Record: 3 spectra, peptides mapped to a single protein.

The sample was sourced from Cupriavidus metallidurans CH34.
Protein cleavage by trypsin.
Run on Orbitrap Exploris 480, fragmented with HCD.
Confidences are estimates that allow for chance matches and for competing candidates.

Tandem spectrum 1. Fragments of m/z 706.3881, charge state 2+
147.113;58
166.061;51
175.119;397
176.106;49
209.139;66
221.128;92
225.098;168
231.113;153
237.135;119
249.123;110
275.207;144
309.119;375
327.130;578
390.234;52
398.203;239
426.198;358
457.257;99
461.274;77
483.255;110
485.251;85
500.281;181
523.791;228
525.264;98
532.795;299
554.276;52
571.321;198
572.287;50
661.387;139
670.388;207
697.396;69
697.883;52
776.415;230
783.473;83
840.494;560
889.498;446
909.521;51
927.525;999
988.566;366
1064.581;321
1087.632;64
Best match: FTVHSGLVAPLDR (0.99)
Assigned peaks: y1 175.119; y4 500.281; y5 571.321; y6 670.388; y7 783.473; y8 840.494; y9 927.525; y10 1064.581; y10++ 532.795; b2 249.123; b4 485.251; b5 572.287; y4-NH3 483.255; y9-H2O 909.521; y10-H2O++ 523.791; b2-H2O 231.113; b5-H2O 554.276; a2 221.128; a4 457.257; VH-CO internal 209.139; HS internal 225.098; VH internal 237.135

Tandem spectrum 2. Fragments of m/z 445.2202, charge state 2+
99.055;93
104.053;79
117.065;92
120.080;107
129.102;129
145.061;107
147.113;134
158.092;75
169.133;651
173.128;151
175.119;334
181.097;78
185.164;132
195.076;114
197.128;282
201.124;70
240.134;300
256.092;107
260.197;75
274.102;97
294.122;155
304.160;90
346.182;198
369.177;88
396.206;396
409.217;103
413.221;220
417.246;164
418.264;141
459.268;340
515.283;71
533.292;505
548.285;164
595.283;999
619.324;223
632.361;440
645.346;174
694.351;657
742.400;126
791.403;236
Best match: M(ox)PWLGNR (0.99)
Assigned peaks: y1 175.119; y3 346.182; y4 459.268; y5 645.346; y6 742.400; y1-NH3 158.092; b2-CH4SO 181.097; p-CH4SO++ 413.221; imm(M) 104.053
Likely co-fragmented peptide: VPVGEFSR/2 at m/z 445.74, with b2 197.128; y3 409.217; y5 595.283; y6 694.351; y7 791.403

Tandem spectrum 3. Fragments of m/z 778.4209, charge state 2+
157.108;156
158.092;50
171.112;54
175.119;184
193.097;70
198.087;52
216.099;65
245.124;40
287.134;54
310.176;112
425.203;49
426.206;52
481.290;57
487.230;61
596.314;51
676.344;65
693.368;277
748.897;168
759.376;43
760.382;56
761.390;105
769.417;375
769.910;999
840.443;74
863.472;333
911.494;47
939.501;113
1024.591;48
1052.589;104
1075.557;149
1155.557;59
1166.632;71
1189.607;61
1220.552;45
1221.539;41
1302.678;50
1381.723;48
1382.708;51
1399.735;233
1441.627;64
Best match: RPLNPDFVLNQSR (0.99)
Assigned peaks: y1 175.119; y7 863.472; y9 1075.557; y10 1189.607; y11 1302.678; y12 1399.735; b4 481.290; b6 693.368; b7 840.443; b8 939.501; b9 1052.589; b10 1166.632; b12 1381.723; y1-H2O 157.108; y1-NH3 158.092; y2-NH3 245.124; y4-NH3 487.230; y12-NH3 1382.708; b6-NH3 676.344; a9 1024.591; p-H2O++ 769.417; p-NH3++ 769.910; QS-H2O internal 198.087; QS internal 216.099

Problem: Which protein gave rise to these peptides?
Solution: 3-isopropylmalate dehydratase small subunit (leuD, Q1LKH6).

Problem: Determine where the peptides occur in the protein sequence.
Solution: FTVHSGLVAPLDR (4-16), RPLNPDFVLNQSR (61-73), MPWLGNR (207-213).

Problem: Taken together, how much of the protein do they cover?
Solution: Of the 216 residues in the protein, the peptides cover 33, or 15%.